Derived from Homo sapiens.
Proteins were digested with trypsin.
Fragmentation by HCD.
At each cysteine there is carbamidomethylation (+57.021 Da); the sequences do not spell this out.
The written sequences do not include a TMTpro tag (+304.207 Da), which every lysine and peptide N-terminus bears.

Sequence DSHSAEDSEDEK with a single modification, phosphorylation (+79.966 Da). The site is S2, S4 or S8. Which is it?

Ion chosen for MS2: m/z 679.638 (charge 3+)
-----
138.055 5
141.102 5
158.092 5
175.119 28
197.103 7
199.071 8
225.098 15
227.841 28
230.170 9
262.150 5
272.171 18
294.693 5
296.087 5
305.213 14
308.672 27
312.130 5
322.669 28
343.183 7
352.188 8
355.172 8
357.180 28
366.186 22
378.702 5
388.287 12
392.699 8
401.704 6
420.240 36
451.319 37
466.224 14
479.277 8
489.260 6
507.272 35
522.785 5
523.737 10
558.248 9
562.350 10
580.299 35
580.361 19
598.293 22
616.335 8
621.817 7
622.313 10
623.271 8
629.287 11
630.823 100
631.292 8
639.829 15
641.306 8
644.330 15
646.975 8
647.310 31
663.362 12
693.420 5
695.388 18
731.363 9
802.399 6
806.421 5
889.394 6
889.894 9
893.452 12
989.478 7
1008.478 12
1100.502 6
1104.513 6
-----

S8 bears the modification, and the peptide is DSHSAEDS[+79.9663]EDEK. b(4)++ at 366.186, b(6)++ at 466.224 and b(7)++ at 523.737: consistent with S8, not with S4. b(3)++ at 322.669, b(4)++ at 366.186 and b(2) at 507.272 will fit S8 but will not fit S2.

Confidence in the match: near certain
Labelled peaks:
  197.103 int(SH-CO)
  225.098 int(SH)
  305.213 intact tag
  312.130 int(SHS)
  322.669 b(3)++
  357.180 b(4)-H2O++
  366.186 b(4)++
  392.699 b(5)-H2O++
  401.704 b(5)++
  420.240 b(1)
  451.319 y(1)
  466.224 b(6)++
  479.277 a(2)
  489.260 b(2)-H2O
  507.272 b(2)
  523.737 b(7)++
  558.248 b(8)-H3PO4++
  562.350 y(2)-H2O
  580.361 y(2)
  616.335 a(3)
  644.330 b(3)
  646.975 precursor-H3PO4+++
  695.388 y(3)
  731.363 b(4)
  802.399 b(5)
  806.421 y(4)-H2O
  893.452 y(5)-H3PO4
  1008.478 y(6)-H3PO4